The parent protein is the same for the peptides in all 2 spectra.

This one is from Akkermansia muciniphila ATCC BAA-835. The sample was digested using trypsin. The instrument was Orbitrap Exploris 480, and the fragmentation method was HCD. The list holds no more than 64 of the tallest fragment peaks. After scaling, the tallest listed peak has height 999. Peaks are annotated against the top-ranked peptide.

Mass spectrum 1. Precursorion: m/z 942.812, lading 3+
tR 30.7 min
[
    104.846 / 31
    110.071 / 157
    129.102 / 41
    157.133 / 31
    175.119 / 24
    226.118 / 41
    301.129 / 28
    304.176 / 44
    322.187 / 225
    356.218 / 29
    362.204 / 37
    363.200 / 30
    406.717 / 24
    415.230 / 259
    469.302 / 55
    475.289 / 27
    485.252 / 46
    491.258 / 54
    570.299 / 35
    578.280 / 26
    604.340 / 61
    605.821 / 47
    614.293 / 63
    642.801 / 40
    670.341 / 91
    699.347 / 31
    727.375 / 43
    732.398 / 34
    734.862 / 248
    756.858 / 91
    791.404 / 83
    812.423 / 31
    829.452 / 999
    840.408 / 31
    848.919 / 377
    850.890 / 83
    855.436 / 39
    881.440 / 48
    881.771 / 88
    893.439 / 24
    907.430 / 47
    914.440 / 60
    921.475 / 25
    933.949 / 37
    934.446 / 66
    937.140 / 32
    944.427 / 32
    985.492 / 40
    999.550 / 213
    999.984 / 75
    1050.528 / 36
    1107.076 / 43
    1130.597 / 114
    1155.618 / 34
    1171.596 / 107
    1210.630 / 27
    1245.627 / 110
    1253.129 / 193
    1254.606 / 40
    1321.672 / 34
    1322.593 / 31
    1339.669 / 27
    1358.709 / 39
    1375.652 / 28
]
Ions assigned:
175.12: y1
363.20: y3
491.26: y4
604.34: y5
732.40: y6
829.45: y7
415.23: y7++
999.55: y9
1130.60: y10
1245.63: y11
1358.71: y12
1050.53: y18++
1107.08: y19++
1171.60: y20++
1253.13: y21++
881.44: y22+++
322.19: b3
485.25: b4
614.29: b5
727.38: b6
855.44: b7
570.30: b9++
1210.63: b10
605.82: b10++
1339.67: b11
670.34: b11++
734.86: b12++
791.40: b13++
848.92: b14++
914.44: b15++
812.42: y7-NH3
406.72: y7-NH3++
304.18: b3-H2O
840.41: b14-NH3++
933.95: b16-H2O++
157.13: a2
937.14: precursor-NH3+++
226.12: internal-PQ
301.13: internal-HY
110.07: immonium H
881.77: y22+++ M+1
934.45: b16-H2O++ M+1
Assignment: ALHYEIQRQAEELDMGIPQIQSTR - very high, 99%

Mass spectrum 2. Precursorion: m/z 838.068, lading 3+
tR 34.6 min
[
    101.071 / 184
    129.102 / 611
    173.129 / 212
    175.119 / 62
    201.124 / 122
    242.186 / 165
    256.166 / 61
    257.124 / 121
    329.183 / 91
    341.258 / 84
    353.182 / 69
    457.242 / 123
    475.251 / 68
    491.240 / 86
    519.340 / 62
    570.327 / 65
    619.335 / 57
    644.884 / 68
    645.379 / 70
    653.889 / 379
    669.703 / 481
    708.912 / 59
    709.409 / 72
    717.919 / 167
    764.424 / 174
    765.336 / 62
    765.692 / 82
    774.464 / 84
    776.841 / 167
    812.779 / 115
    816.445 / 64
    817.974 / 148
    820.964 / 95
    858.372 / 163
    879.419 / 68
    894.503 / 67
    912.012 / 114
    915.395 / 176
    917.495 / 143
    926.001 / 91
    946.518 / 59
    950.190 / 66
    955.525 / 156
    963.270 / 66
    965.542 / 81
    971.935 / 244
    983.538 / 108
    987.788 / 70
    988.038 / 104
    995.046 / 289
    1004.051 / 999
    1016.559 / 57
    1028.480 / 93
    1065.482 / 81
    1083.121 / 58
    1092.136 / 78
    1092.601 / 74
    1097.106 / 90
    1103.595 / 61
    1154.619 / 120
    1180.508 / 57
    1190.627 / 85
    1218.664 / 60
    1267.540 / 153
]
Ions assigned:
175.12: y1
491.24: y4
619.34: y5
879.42: y7
1065.48: y9
1180.51: y10
1267.54: y11
776.84: y14++
858.37: y15++
915.40: y16++
971.94: y17++
1028.48: y18++
201.12: b2
329.18: b3
457.24: b4
570.33: b5
173.13: a2
101.07: immonium Q
Assignment: SLQQILNYGDISDADMEKGQMR - very high, 99%

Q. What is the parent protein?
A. Aspartyl/glutamyl-tRNA(Asn/Gln) amidotransferase subunit B (gatB, B2UMA7).

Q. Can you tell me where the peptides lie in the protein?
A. SLQQILNYGDISDADMEKGQMR (183-204), ALHYEIQRQAEELDMGIPQIQSTR (237-260).

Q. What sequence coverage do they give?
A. Residue count: 46 covered of 488 total (9%).